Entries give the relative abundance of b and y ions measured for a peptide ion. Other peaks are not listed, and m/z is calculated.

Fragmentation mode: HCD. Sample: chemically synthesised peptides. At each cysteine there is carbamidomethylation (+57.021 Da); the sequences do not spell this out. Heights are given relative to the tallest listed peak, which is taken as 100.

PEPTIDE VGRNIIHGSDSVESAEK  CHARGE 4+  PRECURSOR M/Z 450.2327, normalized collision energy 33
147.11	61	y1
157.10	4	b2
214.12	1	b4(2+)
217.62	2	y4(2+)
276.16	23	y2
347.19	22	y3
379.53	6	b11(3+)
395.74	43	b7(2+)
424.25	26	b8(2+)
427.24	4	b4
434.22	60	y4
467.76	18	b9(2+)
525.28	100	b10(2+)
540.33	13	b5
551.27	7	b16(3+)
563.27	62	y5
568.79	74	b11(2+)
618.33	4	b12(2+)
653.41	46	b6
662.34	3	y6
749.37	2	y7
790.47	12	b7

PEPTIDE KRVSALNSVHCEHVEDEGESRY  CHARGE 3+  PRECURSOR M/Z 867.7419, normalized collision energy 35
182.08	8	y1
285.20	11	b2
425.21	79	y3
428.75	24	b8(2+)
546.82	65	b10(2+)
610.76	41	y10(2+)
611.28	59	y5
626.83	33	b11(2+)
655.42	14	b6
691.35	67	b12(2+)
740.32	100	y6
755.30	27	y12(2+)
759.88	78	b13(2+)
809.42	26	b14(2+)
823.83	55	y13(2+)
855.35	32	y7
856.50	26	b8
931.45	33	b16(2+)
955.57	66	b9
984.39	91	y8
995.97	12	b17(2+)
1083.46	67	y9
1089.01	13	b19(2+)
1092.63	24	b10
1220.52	38	y10
1349.56	13	y11
1381.70	15	b12

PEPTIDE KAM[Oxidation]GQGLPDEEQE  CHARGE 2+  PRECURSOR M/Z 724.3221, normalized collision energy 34
148.06	19	y1
200.14	2	b2
276.12	26	y2
347.17	8	b3
351.68	1	b7(2+)
404.20	1	b4
405.16	4	y3
522.24	2	b10(2+)
532.25	9	b5
534.20	1	y4
586.77	1	b11(2+)
589.28	9	b6
702.36	100	b7
746.28	33	y6
799.41	2	b8
859.37	1	y7
914.44	14	b9
1043.48	13	b10
1172.53	10	b11

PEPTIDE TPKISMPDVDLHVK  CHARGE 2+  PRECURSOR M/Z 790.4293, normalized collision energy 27
147.11	5	y1
199.11	7	b2
246.18	5	y2
327.20	37	b3
383.24	9	y3
440.29	61	b4
496.32	23	y4
527.32	16	b5
658.36	37	b6
667.84	27	b12(2+)
691.38	100	y12(2+)
710.42	8	y6
717.38	35	b13(2+)
739.91	28	y13(2+)
922.50	92	y8
1053.54	21	y9
1084.53	19	b10
1140.57	90	y10
1197.62	6	b11
1253.66	33	y11

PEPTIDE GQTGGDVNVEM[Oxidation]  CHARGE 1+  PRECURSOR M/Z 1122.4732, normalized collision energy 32
166.05	44	y1
295.10	100	y2
508.21	78	y4
516.20	30	b6
615.27	48	b7
729.32	50	b8
828.38	78	b9

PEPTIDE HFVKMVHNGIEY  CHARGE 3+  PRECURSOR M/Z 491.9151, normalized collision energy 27
182.08	100	y1
285.13	22	b2
311.12	3	y2
384.20	6	b3
440.24	8	b7(2+)
497.26	7	b8(2+)
525.77	49	b9(2+)
582.31	69	b10(2+)
643.34	2	b5
646.83	86	b11(2+)
742.41	2	b6
879.47	6	b7

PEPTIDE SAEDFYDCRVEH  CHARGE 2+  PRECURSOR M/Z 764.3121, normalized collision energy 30
156.08	100	y1
159.08	65	b2
285.12	19	y2
288.12	20	b3
403.15	51	b4
489.71	10	y7(2+)
540.29	8	y4
550.21	15	b5
563.24	43	y8(2+)
620.76	31	y9(2+)
685.28	49	y10(2+)
700.32	65	y5
720.80	14	y11(2+)
815.35	58	y6
978.41	99	y7
1125.48	35	y8
1144.44	9	b9
1240.51	48	y9
1243.50	12	b10
1369.55	15	y10
1372.55	42	b11

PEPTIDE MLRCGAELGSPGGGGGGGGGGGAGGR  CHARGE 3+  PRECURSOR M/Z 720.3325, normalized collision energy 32
175.12	2	y1
289.16	3	y3
351.67	1	y10(2+)
360.20	2	y4
380.18	1	y11(2+)
401.23	3	b3
408.69	1	y12(2+)
409.69	3	b7(2+)
417.22	3	y5
437.20	1	y13(2+)
465.71	2	y14(2+)
466.23	3	b8(2+)
474.24	5	y6
494.22	3	y15(2+)
494.74	3	b9(2+)
531.26	8	y7
538.25	2	b10(2+)
542.75	100	y16(2+)
586.26	5	y17(2+)
588.28	10	y8
645.31	11	y9
689.32	4	b6
702.33	14	y10
759.35	13	y11
816.37	13	y12
818.36	20	b7
873.39	12	y13
930.41	14	y14
931.45	13	b8
957.93	2	y24(2+)
987.44	24	y15
988.47	18	b9
1075.50	31	b10
1084.49	22	y16
1171.52	1	y17
1228.54	3	y18
1229.58	3	b12
1286.60	1	b13
1343.62	1	b14

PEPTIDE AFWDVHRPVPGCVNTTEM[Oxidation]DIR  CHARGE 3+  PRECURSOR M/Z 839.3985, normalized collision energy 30
175.12	13	y1
219.11	20	b2
288.20	100	y2
405.19	6	b3
456.73	7	b7(2+)
505.25	2	b8(2+)
520.22	22	b4
550.27	6	y4
554.79	24	b9(2+)
619.29	9	b5
631.83	4	b11(2+)
679.31	7	y5
704.81	48	y12(2+)
711.84	24	b12(2+)
754.35	4	y13(2+)
756.35	11	b6
761.37	24	b13(2+)
780.36	15	y6
802.87	6	y14(2+)
818.40	65	b14(2+)
868.92	6	b15(2+)
880.92	28	y15(2+)
881.40	37	y7
912.45	22	b7
949.45	52	y16(2+)
983.97	2	b17(2+)
995.45	31	y8
998.99	30	y17(2+)
1056.50	43	y18(2+)
1094.51	9	y9
1108.57	37	b9
1115.00	17	b19(2+)
1149.54	31	y19(2+)
1311.57	2	y11
1408.62	9	y12

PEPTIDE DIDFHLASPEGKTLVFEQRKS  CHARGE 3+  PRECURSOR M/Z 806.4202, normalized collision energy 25
229.12	20	b2
344.15	20	b3
628.27	40	b5
741.36	40	b6
759.92	20	y13(2+)
794.42	60	y6
803.43	40	y14(2+)
812.39	40	b7
838.95	100	y15(2+)
893.48	40	y7
895.49	80	y16(2+)
964.02	40	y17(2+)

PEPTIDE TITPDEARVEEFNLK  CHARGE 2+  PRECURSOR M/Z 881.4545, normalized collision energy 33
147.11	37	y1
215.14	100	b2
260.20	29	y2
316.19	23	b3
374.24	14	y3
521.31	14	y4
553.30	6	y9(2+)
617.82	13	y10(2+)
650.35	8	y5
723.86	58	y12(2+)
774.39	53	y13(2+)
779.39	4	y6
830.93	6	y14(2+)
1105.60	10	y9
1112.56	6	b10
1234.64	9	y10
1241.60	18	b11
1349.67	6	y11
1388.67	12	b12
1446.72	73	y12
1502.71	27	b13
1547.77	28	y13
1615.80	8	b14